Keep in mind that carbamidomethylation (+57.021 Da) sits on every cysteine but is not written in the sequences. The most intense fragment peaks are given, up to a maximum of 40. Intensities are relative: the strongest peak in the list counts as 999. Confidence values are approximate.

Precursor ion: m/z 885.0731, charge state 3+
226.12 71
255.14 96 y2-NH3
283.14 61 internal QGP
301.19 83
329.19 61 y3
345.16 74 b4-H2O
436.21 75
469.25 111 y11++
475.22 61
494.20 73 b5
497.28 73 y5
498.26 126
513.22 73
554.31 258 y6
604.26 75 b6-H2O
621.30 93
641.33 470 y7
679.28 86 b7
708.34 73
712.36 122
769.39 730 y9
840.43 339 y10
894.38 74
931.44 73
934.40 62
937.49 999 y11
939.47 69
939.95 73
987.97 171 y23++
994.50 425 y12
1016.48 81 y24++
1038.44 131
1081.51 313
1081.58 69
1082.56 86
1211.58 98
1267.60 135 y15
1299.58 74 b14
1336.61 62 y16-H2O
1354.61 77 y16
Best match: GFTGMQGPPGPSGQSGESGPAGASGPAGPR
Confidence in the match: 90%
Calculated monoisotopic mass: 2652.1987 Da; Bonds covered: 13 of 29; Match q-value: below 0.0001; Precursor neutral mass: 2652.197 Da; Stretches of unproven order: G1-M5, P8-Q14, G16-S18, G22-A23, P26-A27, G28-R30

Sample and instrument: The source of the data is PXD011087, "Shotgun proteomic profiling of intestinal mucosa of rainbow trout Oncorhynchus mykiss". The sample was sourced from Oncorhynchus mykiss. Posterior intestinal mucosa scraped, pooled from 3 fish, lysed in urea/thiourea/CHAPS buffer, FASP digestion with trypsin/Lys-C, iRT peptides spiked; microflow C18 LC on TripleTOF 5600+, information-dependent acquisition (Top-40) for library, SWATH for quantification. Conditions of this sample: material: posterior intestinal mucosa; treatment: mock exposure (sterile tryptic soya broth); time: 3 days post exposure; extract: FASP tryptic digest. The sample was digested using trypsin. Spectrometer: TripleTOF 5600.